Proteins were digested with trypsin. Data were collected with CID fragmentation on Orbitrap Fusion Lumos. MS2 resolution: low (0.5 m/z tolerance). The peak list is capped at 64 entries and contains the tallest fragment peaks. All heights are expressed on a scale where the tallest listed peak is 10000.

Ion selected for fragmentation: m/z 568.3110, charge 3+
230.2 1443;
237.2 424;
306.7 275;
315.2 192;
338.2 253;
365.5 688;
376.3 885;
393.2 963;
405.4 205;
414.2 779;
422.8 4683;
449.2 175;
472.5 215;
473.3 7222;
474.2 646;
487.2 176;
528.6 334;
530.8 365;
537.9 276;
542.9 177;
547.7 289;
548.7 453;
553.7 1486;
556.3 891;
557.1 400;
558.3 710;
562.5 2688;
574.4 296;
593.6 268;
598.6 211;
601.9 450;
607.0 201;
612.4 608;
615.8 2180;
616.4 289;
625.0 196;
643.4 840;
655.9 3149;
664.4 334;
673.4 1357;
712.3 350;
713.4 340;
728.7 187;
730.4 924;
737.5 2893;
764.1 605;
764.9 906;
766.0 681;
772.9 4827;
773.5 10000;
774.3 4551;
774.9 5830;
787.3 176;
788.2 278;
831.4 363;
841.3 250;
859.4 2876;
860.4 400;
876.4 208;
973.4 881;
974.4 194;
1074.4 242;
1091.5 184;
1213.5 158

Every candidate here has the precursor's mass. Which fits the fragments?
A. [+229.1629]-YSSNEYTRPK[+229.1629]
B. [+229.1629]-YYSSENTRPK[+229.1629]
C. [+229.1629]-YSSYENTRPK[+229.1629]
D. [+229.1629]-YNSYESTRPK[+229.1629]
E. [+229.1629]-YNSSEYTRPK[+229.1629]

(B)
Count the b and y ions that match: 13 for A, 19 for B, 16 for C, 14 for D and 13 for E.

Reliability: near certain
Peak labels: 237.2: y2(2+); 376.3: y1; 393.2: b1; 422.8: y5(2+); 473.3: y2; 474.2: y2 13C; 530.8: y7(2+); 537.9: b7(2+); 556.3: b2; 562.5: precursor-18(3+); 574.4: y8(2+); 612.4: y3-17; 615.8: b8(2+); 643.4: b3; 655.9: y9(2+); 664.4: b9(2+); 712.3: b4-18; 730.4: b4; 841.3: b5-18; 859.4: b5; 860.4: b5 13C; 973.4: b6; 974.4: b6 13C; 1074.4: b7